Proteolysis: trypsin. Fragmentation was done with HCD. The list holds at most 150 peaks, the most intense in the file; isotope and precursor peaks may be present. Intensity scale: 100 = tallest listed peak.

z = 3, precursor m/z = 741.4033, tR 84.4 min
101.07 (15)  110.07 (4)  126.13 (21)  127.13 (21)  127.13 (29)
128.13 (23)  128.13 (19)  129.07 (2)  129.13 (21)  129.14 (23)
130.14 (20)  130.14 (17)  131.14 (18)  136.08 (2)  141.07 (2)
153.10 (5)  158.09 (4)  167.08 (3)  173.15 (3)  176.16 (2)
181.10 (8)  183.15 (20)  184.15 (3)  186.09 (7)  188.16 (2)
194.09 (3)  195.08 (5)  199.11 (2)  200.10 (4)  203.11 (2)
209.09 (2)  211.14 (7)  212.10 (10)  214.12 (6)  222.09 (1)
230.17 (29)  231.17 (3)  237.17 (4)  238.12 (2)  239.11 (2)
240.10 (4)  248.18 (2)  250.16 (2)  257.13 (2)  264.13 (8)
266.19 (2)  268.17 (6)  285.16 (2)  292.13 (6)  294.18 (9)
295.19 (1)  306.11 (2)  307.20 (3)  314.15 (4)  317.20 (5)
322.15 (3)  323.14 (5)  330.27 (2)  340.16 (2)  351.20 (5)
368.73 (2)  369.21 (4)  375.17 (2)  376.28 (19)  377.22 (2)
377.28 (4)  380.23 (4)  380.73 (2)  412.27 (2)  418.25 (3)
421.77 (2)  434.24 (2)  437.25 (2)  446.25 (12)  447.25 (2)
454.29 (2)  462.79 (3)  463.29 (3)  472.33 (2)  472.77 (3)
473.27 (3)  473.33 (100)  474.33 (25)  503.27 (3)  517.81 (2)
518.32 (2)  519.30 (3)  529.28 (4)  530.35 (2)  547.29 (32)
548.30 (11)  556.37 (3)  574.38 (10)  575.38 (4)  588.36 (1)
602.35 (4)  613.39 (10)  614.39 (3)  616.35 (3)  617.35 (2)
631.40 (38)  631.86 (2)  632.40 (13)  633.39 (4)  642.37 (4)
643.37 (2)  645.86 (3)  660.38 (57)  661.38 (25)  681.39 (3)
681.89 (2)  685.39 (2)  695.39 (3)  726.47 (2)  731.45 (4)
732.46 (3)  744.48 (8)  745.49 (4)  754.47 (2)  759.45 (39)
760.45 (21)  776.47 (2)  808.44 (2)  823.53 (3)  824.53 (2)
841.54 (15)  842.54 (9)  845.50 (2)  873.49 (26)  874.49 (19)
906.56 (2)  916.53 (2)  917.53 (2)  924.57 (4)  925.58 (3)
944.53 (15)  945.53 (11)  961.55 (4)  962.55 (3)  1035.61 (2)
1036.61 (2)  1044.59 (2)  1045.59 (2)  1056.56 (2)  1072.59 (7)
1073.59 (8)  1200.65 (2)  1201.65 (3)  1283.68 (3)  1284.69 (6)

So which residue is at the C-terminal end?
It is lysine (K).

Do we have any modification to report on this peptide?
Yes, this peptide has a TMT 6/10/11-plex tag on the N-terminus, phosphorylation on T10 and a TMT 6/10/11-plex tag on K16.

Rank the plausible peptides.
1. [TMT6plex]-SETLVNAQQT[Phospho]PLGTPK[TMT6plex] (99%)

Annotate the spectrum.
101.07 [immonium Q], 126.13 [tag reporter], 127.13 [tag reporter], 127.13 [tag reporter], 128.13 [tag reporter], 128.13 [tag reporter], 129.13 [tag reporter], 129.14 [tag reporter], 130.14 [tag reporter], 130.14 [tag reporter], 131.14 [tag reporter], 158.09 [internal-NA-CO], 181.10 [internal-TP-H2O], 183.15 [internal-PL-CO], 184.15 [internal-PL-CO isotope], 186.09 [internal-NA], 199.11 [internal-TP], 200.10 [internal-AQ], 211.14 [internal-PL], 214.12 [internal-VN], 230.17 [whole tag], 231.17 [whole tag isotope], 237.17 [y2++], 257.13 [internal-QQ], 268.17 [internal-PLG], 285.16 [internal-VNA], 307.20 [y4-H2O++], 314.15 [internal-NAQ], 317.20 [b1], 369.21 [internal-PLGT], 376.28 [y1], 377.28 [y1 isotope], 412.27 [y6-H2O++], 418.25 [a2], 446.25 [b2], 447.25 [b2 isotope], 462.79 [y7-H3PO4++], 463.29 [y7-H3PO4++ isotope], 473.33 [y2], 474.33 [y2 isotope], 503.27 [y7-NH3++], 519.30 [a3], 529.28 [b3-H2O], 547.29 [b3], 548.30 [b3 isotope], 556.37 [y3-H2O], 574.38 [y3], 575.38 [y3 isotope], 613.39 [y4-H2O], 614.39 [y4-H2O isotope], 631.40 [y4], 632.40 [y4 isotope], 642.37 [b4-H2O], 643.37 [b4-H2O isotope], 660.38 [b4], 661.38 [b4 isotope], 726.47 [y5-H2O], 731.45 [a5], 732.46 [a5 isotope], 744.48 [y5], 745.49 [y5 isotope], 759.45 [b5], 760.45 [b5 isotope], 823.53 [y6-H2O], 824.53 [y6-H2O isotope], 841.54 [y6], 842.54 [y6 isotope], 845.50 [a6], 873.49 [b6], 874.49 [b6 isotope], 916.53 [a7], 917.53 [a7 isotope], 924.57 [y7-H3PO4], 925.58 [y7-H3PO4 isotope], 944.53 [b7], 945.53 [b7 isotope], 1044.59 [a8], 1045.59 [a8 isotope], 1072.59 [b8], 1073.59 [b8 isotope], 1200.65 [b9], 1201.65 [b9 isotope], 1283.68 [b10-H3PO4]

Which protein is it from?
Paralemmin-1 (Palm, Q9Z0P4), residues 132 to 147.